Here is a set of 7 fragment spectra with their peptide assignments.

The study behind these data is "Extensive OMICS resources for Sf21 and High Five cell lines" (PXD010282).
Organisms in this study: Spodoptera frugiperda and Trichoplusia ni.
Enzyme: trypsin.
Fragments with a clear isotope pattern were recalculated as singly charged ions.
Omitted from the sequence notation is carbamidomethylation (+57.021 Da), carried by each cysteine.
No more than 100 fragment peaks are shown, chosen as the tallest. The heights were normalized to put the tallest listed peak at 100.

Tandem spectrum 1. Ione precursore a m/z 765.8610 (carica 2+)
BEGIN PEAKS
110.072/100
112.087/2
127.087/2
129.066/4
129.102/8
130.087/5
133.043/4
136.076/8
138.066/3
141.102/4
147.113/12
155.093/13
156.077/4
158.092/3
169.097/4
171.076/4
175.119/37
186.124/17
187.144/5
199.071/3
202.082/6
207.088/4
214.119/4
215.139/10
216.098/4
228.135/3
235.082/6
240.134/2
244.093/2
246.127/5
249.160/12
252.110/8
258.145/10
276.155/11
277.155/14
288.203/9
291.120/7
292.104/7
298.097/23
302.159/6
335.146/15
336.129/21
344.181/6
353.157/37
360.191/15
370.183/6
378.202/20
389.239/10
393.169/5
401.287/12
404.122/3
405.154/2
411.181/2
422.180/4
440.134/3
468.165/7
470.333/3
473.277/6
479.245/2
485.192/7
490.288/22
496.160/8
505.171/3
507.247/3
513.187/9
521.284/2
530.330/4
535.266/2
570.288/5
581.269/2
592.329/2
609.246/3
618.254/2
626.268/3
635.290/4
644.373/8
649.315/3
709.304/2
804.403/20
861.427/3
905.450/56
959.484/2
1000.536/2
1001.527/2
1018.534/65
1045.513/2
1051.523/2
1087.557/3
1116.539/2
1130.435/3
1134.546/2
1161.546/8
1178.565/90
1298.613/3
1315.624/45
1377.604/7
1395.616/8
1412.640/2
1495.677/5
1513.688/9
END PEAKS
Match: TNHCLTCNEIIR
Confidence: 99%
PTMs: only the fixed ones; Intensity explained: 63%; Precursor neutral mass: 1529.707 Da
Ions assigned:
110.07  immonium H
112.09  immonium R-NH3
133.04  immonium C(cam)
158.09  y1-NH3
175.12  y1
187.14  LT-CO internal
199.07  b2-NH3
215.14  LT internal
216.10  b2
244.09  NE internal
252.11  NH internal
288.20  y2
298.10  HC internal
335.15  b3-H2O
336.13  b3-NH3
353.16  b3
401.29  y3
404.12  CNE internal
411.18  HCL internal
485.19  a4
496.16  b4-NH3
505.17  TCNE internal
513.19  b4
530.33  y4
581.27  y9-NH3++
609.25  b5-NH3
626.27  b5
644.37  y5
649.32  y10-H2O++
709.30  b6-H2O
804.40  y6
905.45  y7
1018.53  y8
1130.44  b9
1161.55  y9-NH3
1178.57  y9
1315.62  y10
1412.64  y11-NH3

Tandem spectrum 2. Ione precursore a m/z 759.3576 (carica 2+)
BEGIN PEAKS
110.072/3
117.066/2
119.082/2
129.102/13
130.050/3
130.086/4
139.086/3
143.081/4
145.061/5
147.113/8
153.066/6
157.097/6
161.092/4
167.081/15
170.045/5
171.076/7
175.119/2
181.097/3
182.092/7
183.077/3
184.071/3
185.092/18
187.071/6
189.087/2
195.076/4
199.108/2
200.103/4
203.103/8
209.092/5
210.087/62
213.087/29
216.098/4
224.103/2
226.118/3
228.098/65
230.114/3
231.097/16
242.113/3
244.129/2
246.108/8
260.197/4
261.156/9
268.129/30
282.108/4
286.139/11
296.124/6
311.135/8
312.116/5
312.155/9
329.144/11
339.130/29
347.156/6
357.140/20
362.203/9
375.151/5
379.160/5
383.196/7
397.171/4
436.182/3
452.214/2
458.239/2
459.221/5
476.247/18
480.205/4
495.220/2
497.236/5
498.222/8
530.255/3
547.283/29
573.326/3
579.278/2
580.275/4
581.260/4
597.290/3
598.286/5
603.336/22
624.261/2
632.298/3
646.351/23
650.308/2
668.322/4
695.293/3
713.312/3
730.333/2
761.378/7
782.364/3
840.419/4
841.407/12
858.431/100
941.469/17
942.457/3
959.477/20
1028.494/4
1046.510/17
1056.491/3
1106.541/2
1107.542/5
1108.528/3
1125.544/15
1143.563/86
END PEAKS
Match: GSTEPSTPDVANTNK
Confidence: 99%
PTMs: none; Intensity explained: 71%; Precursor neutral mass: 1516.701 Da
Ions assigned:
117.07  a2
129.10  y1-H2O
130.09  y1-NH3
145.06  b2
147.11  y1
157.10  PS-CO internal
161.09  ST-CO internal
167.08  PS-H2O internal
171.08  ST-H2O internal
181.10  TP-H2O internal
185.09  PS internal
189.09  ST internal
199.11  TP internal
203.10  TE-CO internal
213.09  PD internal
216.10  NT internal
228.10  b3-H2O
231.10  TE internal
244.13  y2-NH3
246.11  b3
261.16  y2
268.13  PST-H2O internal
286.14  PST internal
312.16  PDV internal
347.16  a4
357.14  b4-H2O
362.20  y3
375.15  b4
458.24  y4-H2O
459.22  y4-NH3
476.25  y4
497.24  PDVAN internal
498.22  PSTPD internal
530.26  y5-NH3
547.28  y5
597.29  PSTPDV internal
598.29  PDVANT internal
646.35  y6
761.38  y7
840.42  y8-H2O
841.41  y8-NH3
858.43  y8
941.47  y9-H2O
942.46  y9-NH3
959.48  y9
1028.49  y10-H2O
1046.51  y10
1125.54  y11-H2O
1143.56  y11

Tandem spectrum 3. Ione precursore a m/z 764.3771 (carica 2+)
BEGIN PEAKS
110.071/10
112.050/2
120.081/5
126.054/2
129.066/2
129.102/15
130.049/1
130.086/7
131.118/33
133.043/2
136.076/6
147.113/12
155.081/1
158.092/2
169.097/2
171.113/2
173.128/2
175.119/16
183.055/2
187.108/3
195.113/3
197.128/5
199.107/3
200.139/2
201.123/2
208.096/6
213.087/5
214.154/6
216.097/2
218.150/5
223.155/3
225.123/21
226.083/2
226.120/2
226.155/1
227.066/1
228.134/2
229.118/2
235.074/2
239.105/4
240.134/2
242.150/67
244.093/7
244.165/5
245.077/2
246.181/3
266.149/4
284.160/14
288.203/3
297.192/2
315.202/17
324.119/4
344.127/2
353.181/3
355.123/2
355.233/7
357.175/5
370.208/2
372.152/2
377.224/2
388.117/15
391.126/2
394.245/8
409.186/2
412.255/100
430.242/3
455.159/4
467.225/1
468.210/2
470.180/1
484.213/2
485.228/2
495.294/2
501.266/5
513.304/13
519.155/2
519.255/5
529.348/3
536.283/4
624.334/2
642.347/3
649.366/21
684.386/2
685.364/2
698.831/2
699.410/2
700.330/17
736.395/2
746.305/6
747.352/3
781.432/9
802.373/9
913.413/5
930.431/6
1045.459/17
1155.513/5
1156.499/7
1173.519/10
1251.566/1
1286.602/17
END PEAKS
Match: LQLQDQCETPPAK
Confidence: 99%
PTMs: only the fixed ones; Intensity explained: 59%; Precursor neutral mass: 1526.740 Da
Ions assigned:
129.10  y1-H2O
130.09  y1-NH3
133.04  immonium C(cam)
147.11  y1
169.10  PA internal
171.11  TP-CO internal
195.11  PP internal
199.11  TP internal
200.14  y2-H2O
201.12  y2-NH3
214.15  a2
216.10  QD-CO internal
218.15  y2
225.12  b2-NH3
242.15  b2
244.09  QD internal
266.15  PPA internal
297.19  y3-H2O
315.20  y3
355.23  b3
357.18  LQD internal
370.21  QLQ internal
372.15  QDQ internal
391.13  CET internal
394.25  y4-H2O
412.26  y4
495.29  y5-H2O
513.30  y5
624.33  y6-H2O
642.35  y6
698.83  y12-H2O++
802.37  y7
913.41  y8-NH3
930.43  y8
1045.46  y9
1155.51  y10-H2O
1156.50  y10-NH3
1173.52  y10
1286.60  y11

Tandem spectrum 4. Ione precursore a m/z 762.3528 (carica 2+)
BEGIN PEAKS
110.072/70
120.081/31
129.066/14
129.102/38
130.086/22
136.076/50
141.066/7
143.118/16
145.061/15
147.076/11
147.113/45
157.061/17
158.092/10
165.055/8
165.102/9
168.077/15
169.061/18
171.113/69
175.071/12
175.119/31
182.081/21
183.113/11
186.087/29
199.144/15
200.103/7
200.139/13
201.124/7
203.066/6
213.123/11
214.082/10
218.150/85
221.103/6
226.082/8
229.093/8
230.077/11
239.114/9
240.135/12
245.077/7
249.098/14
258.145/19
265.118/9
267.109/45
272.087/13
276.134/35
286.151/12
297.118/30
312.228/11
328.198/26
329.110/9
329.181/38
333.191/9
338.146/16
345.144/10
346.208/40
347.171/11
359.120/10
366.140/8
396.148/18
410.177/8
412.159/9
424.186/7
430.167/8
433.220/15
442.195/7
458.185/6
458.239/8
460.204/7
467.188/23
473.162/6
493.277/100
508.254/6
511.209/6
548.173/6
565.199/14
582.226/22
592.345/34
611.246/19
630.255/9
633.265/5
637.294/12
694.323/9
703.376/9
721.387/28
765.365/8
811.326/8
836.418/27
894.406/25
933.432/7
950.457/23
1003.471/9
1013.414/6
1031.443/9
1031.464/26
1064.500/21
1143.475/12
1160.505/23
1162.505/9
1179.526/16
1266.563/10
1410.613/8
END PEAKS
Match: LGSSDNNDEVFQAK
Confidence: 99%
PTMs: none; Intensity explained: 52%; Precursor neutral mass: 1522.691 Da
Ions assigned:
120.08  immonium F
129.10  y1-H2O
130.09  y1-NH3
143.12  a2
145.06  GS internal
147.08  SS-CO internal
147.11  y1
157.06  SS-H2O internal
171.11  b2
175.07  SS internal
200.10  QA internal
200.14  y2-H2O
201.12  y2-NH3
203.07  SD internal
218.15  y2
229.09  NN internal
230.08  DN internal
240.14  b3-H2O
245.08  DE internal
258.15  b3
276.13  FQ internal
328.20  y3-H2O
329.18  y3-NH3
346.21  y3
347.17  FQA internal
359.12  NDE internal
442.20  b5-H2O
458.19  NDEV internal
460.20  b5
473.16  NNDE internal
493.28  y4
592.35  y5
703.38  y6-H2O
721.39  y6
836.42  y7
933.43  y8-NH3
950.46  y8
1013.41  b10-H2O
1064.50  y9
1162.51  y10-NH3
1179.53  y10
1266.56  y11
1410.61  y13

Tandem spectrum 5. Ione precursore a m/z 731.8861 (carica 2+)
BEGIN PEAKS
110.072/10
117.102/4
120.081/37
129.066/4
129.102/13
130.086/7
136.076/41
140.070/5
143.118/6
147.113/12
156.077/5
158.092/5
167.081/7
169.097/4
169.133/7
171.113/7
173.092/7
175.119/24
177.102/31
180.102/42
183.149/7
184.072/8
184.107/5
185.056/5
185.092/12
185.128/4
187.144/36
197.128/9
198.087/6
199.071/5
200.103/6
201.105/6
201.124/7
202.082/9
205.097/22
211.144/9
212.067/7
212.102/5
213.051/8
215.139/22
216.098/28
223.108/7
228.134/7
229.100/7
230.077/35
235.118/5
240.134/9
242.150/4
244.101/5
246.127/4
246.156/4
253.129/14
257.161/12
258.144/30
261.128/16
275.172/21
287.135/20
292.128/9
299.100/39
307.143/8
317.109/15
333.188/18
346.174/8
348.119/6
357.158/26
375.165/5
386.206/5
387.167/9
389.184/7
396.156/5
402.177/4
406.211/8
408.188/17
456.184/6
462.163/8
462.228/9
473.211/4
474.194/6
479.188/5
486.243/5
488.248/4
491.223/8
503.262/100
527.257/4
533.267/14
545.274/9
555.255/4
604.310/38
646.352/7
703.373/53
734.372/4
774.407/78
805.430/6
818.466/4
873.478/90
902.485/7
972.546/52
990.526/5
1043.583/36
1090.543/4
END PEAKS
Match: GFSQAVVAGLAESAR
Confidence: 99%
PTMs: none; Intensity explained: 37%; From protein: NBAS subunit of NRZ tethering complex isoform X2 (LOC118281808, A0A9R0EYA9); Precursor neutral mass: 1461.758 Da
Ions assigned:
120.08  immonium F
158.09  y1-NH3
175.12  y1
177.10  a2
205.10  b2
228.13  VAG internal
242.15  AGL internal
246.16  y2
287.14  SQA internal
292.13  b3
333.19  y3
386.21  SQAV internal
402.18  b4-H2O
462.23  y4
473.21  b5-H2O
474.19  b5-NH3
491.22  b5
533.27  y5
646.35  y6
703.37  y7
774.41  y8
873.48  y9
972.55  y10
1043.58  y11

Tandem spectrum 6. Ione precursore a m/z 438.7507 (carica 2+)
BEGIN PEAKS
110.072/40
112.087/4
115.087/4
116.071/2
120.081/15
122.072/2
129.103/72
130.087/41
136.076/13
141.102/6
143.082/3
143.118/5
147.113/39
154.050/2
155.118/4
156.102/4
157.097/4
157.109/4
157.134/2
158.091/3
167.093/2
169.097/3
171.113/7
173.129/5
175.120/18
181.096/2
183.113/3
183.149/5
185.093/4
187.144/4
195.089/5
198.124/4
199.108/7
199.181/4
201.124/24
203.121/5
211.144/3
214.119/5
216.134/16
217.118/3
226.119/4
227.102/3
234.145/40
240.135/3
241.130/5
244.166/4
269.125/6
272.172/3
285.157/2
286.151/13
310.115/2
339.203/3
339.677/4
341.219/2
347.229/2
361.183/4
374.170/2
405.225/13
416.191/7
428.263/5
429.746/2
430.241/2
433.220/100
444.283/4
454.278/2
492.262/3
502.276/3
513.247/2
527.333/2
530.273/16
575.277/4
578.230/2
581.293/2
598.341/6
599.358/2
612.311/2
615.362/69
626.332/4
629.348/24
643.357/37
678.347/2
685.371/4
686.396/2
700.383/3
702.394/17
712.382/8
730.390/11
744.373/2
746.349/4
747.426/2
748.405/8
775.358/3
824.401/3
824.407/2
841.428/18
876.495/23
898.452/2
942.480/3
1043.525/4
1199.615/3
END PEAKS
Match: REFPLSK
Confidence: 98%
PTMs: none; Intensity explained: 65%; From protein: Speckle targeted PIP5K1A-regulated poly(A) polymerase isoform X1 (LOC118267519, A0A9R0DN65); Precursor neutral mass: 875.487 Da
Ions assigned:
112.09  immonium R-NH3
120.08  immonium F
129.10  y1-H2O
130.09  y1-NH3
147.11  y1
173.13  LS-CO internal
183.11  LS-H2O internal
183.15  PL-CO internal
201.12  LS internal
211.14  PL internal
216.13  y2-H2O
217.12  y2-NH3
234.15  y2
269.13  b2-NH3
286.15  b2
347.23  y3
374.17  EFP internal
405.23  a3
416.19  b3-NH3
429.75  precursor-H2O++
430.24  precursor-NH3++
433.22  b3
444.28  y4
502.28  a4
513.25  b4-NH3
530.27  b4
615.36  a5
626.33  b5-NH3
643.36  b5
702.39  a6
712.38  b6-H2O
730.39  b6
876.50  precursor

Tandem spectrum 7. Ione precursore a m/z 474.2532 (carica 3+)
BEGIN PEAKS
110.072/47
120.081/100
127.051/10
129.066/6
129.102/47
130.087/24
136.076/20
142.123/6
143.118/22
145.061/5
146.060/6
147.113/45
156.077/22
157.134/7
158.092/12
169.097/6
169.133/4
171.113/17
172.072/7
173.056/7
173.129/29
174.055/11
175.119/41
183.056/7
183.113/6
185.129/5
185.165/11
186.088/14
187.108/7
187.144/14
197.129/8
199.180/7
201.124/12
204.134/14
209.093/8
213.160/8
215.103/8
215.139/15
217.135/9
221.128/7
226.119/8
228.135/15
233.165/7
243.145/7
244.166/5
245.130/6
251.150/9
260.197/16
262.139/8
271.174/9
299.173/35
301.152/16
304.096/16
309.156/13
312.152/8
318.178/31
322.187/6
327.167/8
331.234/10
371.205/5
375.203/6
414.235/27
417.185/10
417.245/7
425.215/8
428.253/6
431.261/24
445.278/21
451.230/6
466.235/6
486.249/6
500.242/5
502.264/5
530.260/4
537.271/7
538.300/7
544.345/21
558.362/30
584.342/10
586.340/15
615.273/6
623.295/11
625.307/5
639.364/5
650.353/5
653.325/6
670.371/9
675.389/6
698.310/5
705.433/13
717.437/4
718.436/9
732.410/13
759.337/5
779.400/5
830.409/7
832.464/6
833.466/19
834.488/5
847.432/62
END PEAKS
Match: NKQEDTFINAIK
Confidence: 99%
PTMs: none; Intensity explained: 30%; Precursor neutral mass: 1419.738 Da
Ions assigned:
120.08  immonium F
129.10  y1-H2O
130.09  y1-NH3
147.11  y1
226.12  b2-NH3
243.15  b2
260.20  y2
271.17  y5-NH3++
299.17  INA internal
331.23  y3
371.21  b3
375.20  FIN internal
428.25  y4-NH3
445.28  y4
500.24  b4
558.36  y5
615.27  b5
698.31  b6-H2O
705.43  y6